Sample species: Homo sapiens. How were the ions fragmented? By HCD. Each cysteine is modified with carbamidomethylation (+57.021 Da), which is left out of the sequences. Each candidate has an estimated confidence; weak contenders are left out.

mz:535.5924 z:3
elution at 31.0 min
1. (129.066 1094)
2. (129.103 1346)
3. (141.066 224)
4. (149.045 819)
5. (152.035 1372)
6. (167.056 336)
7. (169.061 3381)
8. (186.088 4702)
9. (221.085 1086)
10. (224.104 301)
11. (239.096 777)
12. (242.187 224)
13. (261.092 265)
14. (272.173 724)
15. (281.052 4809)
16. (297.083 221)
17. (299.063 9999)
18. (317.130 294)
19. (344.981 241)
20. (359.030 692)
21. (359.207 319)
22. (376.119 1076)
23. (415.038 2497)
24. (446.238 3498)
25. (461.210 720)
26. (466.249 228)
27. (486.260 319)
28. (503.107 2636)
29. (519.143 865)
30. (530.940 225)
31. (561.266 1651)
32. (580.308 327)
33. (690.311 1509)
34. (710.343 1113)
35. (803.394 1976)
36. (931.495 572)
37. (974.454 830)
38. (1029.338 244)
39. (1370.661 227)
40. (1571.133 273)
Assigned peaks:
y2 +PR: 272.173
y3 +S: 359.207
y4 +S: 446.238
y5 +D: 561.266
y6 +E: 690.311
y7 +L: 803.394
y8 +K: 931.495
y8(2+): 466.249
y10(2+) +DI: 580.308
y12(2+) +ME: 710.343
b2 +GQ: 186.088
b3 +M: 317.130
b2-17: 169.061
int(MED): 376.119
int(EDIK): 486.260
Assignment: GQMEDIKLEDSSPR
Confidence: firm, 99%
Lower-ranked matches: nothing close
Molecular formula: C65H109N19O26S
Calculated monoisotopic mass: 1603.7512 Da
Bonds covered: 10 of 13
Source protein: TBC1 domain family member 9 (TBC1D9, Q6ZT07)
Taxon: Homo sapiens
Residues the ladder does not order: G1-Q2, D5-I6, P13-R14